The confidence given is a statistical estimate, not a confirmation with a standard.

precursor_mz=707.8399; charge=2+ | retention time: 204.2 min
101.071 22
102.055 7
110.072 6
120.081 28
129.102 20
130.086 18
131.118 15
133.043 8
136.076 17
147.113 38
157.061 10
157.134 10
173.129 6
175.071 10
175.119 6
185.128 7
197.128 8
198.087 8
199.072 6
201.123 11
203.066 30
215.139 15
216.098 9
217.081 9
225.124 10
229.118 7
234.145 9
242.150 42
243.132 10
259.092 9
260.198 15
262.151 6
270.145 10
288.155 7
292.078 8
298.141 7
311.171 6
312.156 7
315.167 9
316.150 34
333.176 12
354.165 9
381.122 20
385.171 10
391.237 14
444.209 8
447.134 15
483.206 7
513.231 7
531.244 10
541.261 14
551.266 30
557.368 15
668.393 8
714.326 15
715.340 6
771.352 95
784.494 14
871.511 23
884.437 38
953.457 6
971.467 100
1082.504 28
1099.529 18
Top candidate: SDLQSLGYC(+57.02)MLK (99%)
Modifications: carbamidomethylation on C9
Elemental formula: C60H99N15O20S2
Matched intensity: 69%
Precursor neutral mass: 1413.665 Da
Order not fixed by the main ion series: S1-D2
Fragment assignments:
| m/z | ion |
|---|---|
| 101.07 | immonium Q |
| 129.10 | y1-H2O |
| 130.09 | y1-NH3 |
| 133.04 | immonium C(cam) |
| 136.08 | immonium Y |
| 147.11 | y1 |
| 173.13 | internal SL-CO |
| 175.07 | a2 |
| 198.09 | internal QS-H2O |
| 201.12 | internal SL |
| 203.07 | b2 |
| 216.10 | internal QS |
| 229.12 | internal DL |
| 242.15 | internal LQ |
| 260.20 | y2 |
| 288.16 | a3 |
| 292.08 | internal C(+57.02)M |
| 298.14 | b3-H2O |
| 316.15 | b3 |
| 381.12 | internal GYC(+57.02) |
| 391.24 | y3 |
| 444.21 | b4 |
| 513.23 | b5-H2O |
| 531.24 | b5 |
| 541.26 | y9-H2O^2 |
| 551.27 | y4 |
| 714.33 | y5 |
| 771.35 | y6 |
| 884.44 | y7 |
| 953.46 | y8-H2O |
| 971.47 | y8 |
| 1082.50 | y9-NH3 |
| 1099.53 | y9 |

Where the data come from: organism=Homo sapiens. Recorded for this sample: material: peripheral blood mononuclear cell nuclear extract; treatment: none (nuclear proteome); extract: nuclear extract, FASP digest; method: label-free, SAX fractionation; fraction: SAX pH 8. The protease here was trypsin. Tandem mass spectra were obtained by HCD.